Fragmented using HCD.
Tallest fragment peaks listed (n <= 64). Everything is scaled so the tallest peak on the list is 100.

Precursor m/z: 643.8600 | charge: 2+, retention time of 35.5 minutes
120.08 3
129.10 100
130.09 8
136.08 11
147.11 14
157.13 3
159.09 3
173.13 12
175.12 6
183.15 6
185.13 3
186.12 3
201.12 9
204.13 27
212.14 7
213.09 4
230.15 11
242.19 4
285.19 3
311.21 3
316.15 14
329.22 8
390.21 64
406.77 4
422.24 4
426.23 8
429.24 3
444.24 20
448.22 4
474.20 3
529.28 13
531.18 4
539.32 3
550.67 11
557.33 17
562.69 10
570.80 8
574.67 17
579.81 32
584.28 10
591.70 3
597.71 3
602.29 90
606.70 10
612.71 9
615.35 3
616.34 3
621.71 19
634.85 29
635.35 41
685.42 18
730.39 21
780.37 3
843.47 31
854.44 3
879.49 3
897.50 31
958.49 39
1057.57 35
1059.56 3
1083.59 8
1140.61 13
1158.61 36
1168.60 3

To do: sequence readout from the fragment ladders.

Precursor (2+) at m/z 643.8600: neutral mass 1285.705 Da.

With water plus a proton (19.018) as the starting point, the y ladder from the C-terminus reads:
y1 147.11: +128.09 = K
y2 204.13: +57.02 = G
y3 390.21: +186.08 = W
y5 602.29: +212.08 = a gap that may be D + P (this step gives no order)
y6 730.39: +128.10 = K
y7 843.47: +113.08 = L/I
y8 958.49: +115.02 = D
y9 1057.57: +99.08 = V
y10 1158.61: +101.04 = T
From the last y ion to the whole peptide (MH+): 128.10 = K

b series, read from the N-terminus, beginning at a proton (1.007):
b2 230.15: +229.14 = a gap that may be K + T (this step gives no order)
b3 329.22: +99.07 = V
b4 444.24: +115.02 = D
b5 557.33: +113.09 = L/I
b6 685.42: +128.09 = K
b8 897.50: +212.08 = a gap that may be D + P (this step gives no order)
b9 1083.59: +186.09 = W
b10 1140.61: +57.02 = G
Difference between MH+ less water and the last b ion: 128.09 = K

These singly charged ions give only part of the sequence: KTVDLK<gap 212.08>WGK. Read L as L or I.

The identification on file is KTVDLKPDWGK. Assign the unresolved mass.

- PD: calculated 212.080, observed 212.08
Whole peptide: calculated 1285.703 Da, measured 1285.705.

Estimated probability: 99%
Peaks accounted for: 129.10 y1-H2O; 602.29 y5; 390.21 y3; 635.35 precursor-NH3^2; 958.49 y8; 1158.61 y10; 1057.57 y9; 579.81 y10^2; 843.47 y7; 897.50 b8; 634.85 precursor-H2O^2; 204.13 y2; 730.39 y6; 444.24 b4; 685.42 b6; 557.33 b5; 147.11 y1; 316.15 internal-TVD; 1140.61 b10; 173.13 internal-TV-CO; 230.15 b2; 201.12 internal-TV; 570.80 b10^2; 130.09 y1-NH3; 329.22 b3; 426.23 b4-H2O; 1083.59 b9; 212.14 b2-H2O; 242.19 internal-LK; 213.09 internal-PD; 422.24 y7^2; 429.24 internal-TVDL; 539.32 b5-H2O; 159.09 Imm-W; 186.12 y2-H2O; 879.49 b8-H2O; 311.21 b3-H2O